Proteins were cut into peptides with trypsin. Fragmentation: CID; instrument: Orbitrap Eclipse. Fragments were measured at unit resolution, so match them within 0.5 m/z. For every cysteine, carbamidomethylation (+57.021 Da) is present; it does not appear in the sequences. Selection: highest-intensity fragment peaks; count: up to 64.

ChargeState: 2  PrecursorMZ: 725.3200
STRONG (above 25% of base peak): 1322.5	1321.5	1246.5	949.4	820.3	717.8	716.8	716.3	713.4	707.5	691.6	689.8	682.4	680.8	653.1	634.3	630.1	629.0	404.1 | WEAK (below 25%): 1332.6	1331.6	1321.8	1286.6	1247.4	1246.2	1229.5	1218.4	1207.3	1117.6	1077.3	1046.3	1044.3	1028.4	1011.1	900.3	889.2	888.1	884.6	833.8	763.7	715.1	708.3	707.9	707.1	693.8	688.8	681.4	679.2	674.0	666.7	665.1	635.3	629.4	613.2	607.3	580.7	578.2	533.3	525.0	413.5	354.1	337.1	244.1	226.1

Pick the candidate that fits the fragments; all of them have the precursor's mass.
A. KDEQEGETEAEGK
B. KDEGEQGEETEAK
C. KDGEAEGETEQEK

A, namely KDEQEGETEAEGK. The number of matched b and y ions is 13 for A, 5 for B and 10 for C.

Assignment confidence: 99%
What each peak is:
226.1: b2-18
244.1: b2
404.1: y4
533.3: y5
613.2: b5-17
634.3: y6
635.3: y6 isotope
716.3: parent-18^2
820.3: y8
900.3: b8-17
949.4: y9
1028.4: b9-18
1046.3: b9
1077.3: y10
1117.6: b10
1229.5: b11-17
1246.5: b11
1247.4: b11 isotope
1321.5: y12